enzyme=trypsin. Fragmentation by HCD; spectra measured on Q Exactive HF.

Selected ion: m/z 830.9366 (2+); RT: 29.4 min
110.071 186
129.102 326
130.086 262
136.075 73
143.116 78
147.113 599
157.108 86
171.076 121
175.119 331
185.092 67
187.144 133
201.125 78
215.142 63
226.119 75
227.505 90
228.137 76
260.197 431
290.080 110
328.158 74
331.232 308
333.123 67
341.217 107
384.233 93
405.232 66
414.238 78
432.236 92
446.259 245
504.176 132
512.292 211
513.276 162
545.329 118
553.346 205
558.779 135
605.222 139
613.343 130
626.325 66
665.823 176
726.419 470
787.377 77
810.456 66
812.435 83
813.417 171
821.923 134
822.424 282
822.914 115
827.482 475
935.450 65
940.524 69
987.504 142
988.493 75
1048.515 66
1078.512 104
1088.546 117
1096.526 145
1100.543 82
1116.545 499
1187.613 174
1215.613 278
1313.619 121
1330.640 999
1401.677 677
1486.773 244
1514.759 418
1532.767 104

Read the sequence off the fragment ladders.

The precursor ion (m/z 830.9366, charge 2+) has a neutral mass of 1659.859 Da.

Take water plus a proton (19.018) as the start and read the y series from the C-terminus:
y1 147.113: +128.095 = K
y2 260.197: +113.084 = L/I
y3 331.232: +71.035 = A
y4 446.259: +115.027 = D
y5 545.329: +99.070 = V
y 935.450: +390.121 = a gap, not read here
MH+ exceeds the last y ion by 725.42, corresponding to a gap, not read here

b ions in order from the N-terminus, measured from a proton (1.007):
b 384.233: +383.226 = a gap, not read here
b 512.292: +128.059 = Q
b 613.343: +101.051 = T
b 726.419: +113.076 = L/I
b 827.482: +101.063 = T
b 987.504: +160.022 = C(+57.02)
b 1116.545: +129.041 = E
b 1215.613: +99.068 = V
b 1330.640: +115.027 = D
b 1401.677: +71.037 = A
b 1514.759: +113.082 = L/I
Going from the last b ion to the whole peptide (MH+ minus water): 128.10 = K

These steps get as far as [383.226]QTLTC[Carbamidomethyl]EVDALK, leaving the gaps open. L = Leu or Ile.

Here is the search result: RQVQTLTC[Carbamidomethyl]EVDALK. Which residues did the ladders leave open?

383.226 Da is RQV, whose residues add up to 383.228.
Peptide mass: 1659.861 Da (calculated).

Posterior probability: 99%
Peak assignments:
y1 147.113
y2 260.197
y3 331.232
y4 446.259
y5 545.329
y8 935.450
b3 384.233
b4 512.292
b5 613.343
b6 726.419
b7 827.482
b7^2 414.238
b8 987.504
b9 1116.545
b9^2 558.779
b10 1215.613
b11 1330.640
b11^2 665.823
b12 1401.677
b13 1514.759
y1-18 129.102
y1-17 130.086
y13-18 1486.773
b7-17 810.456
b7-18^2 405.232
b11-17 1313.619
a9 1088.546
a10 1187.613
precursor-18^2 821.923
precursor-17^2 822.424
internal C[Carbamidomethyl]E 290.080
internal C[Carbamidomethyl]EVD 504.176